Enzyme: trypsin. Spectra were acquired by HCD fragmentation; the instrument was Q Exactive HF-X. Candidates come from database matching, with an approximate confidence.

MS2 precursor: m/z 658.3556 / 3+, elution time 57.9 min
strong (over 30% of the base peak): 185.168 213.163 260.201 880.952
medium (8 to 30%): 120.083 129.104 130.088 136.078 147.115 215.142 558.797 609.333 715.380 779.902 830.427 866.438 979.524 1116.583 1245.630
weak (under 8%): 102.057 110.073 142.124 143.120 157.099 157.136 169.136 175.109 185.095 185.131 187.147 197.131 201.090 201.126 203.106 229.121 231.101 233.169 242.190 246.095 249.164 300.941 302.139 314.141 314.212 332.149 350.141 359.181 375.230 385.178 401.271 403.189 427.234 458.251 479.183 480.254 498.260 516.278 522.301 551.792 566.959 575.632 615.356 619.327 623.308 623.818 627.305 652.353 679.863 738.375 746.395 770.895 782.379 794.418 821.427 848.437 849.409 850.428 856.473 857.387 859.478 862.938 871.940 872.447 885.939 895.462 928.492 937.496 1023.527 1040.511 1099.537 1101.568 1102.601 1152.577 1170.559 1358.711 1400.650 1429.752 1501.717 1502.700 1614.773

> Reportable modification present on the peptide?
Modifications to report: none.

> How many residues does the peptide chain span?
17 residues.

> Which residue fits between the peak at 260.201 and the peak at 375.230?
Subtraction gives 115.029, which matches the residue mass of aspartate (D) (115.027).

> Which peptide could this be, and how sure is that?
#1 VLTTEALEHIQESFDLK, probability 99%

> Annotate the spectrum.
Imm-E (102.06) | Imm-H (110.07) | Imm-F (120.08) | y1-H2O (129.10) | y1-NH3 (130.09) | y1 (147.12) | int. AL-CO (157.14) | int. TT-CO (175.11) | int. TT-H2O (185.10) | int. AL (185.13) | a2 (185.17) | int. LT-CO (187.15) | int. LT-H2O (197.13) | int. EA (201.09) | int. DL-CO (201.13) | int. TT (203.11) | b2 (213.16) | int. LT (215.14) | int. DL (229.12) | int. TE (231.10) | y2-H2O (242.19) | y2 (260.20) | int. TEA (302.14) | int. TTE-H2O (314.14) | b3 (314.21) | int. TTE (332.15) | int. SFD (350.14) | y3 (375.23) | int. TTEA (403.19) | int. ESFD (479.18) | y4 (522.30) | y9++ (558.80) | y5 (609.33) | parent-H2O+++ (652.35) | y11++ (679.86) | y12++ (715.38) | y6 (738.38) | y13-H2O++ (770.90) | y13++ (779.90) | y14-H2O++ (821.43) | y14++ (830.43) | y7-NH3 (849.41) | y7 (866.44) | y15-H2O++ (871.94) | y15-H2O++ isotope (872.45) | y15++ (880.95) | y16-H2O++ (928.49) | y16++ (937.50) | y8 (979.52) | y9 (1116.58) | y10 (1245.63) | y11 (1358.71) | y12 (1429.75)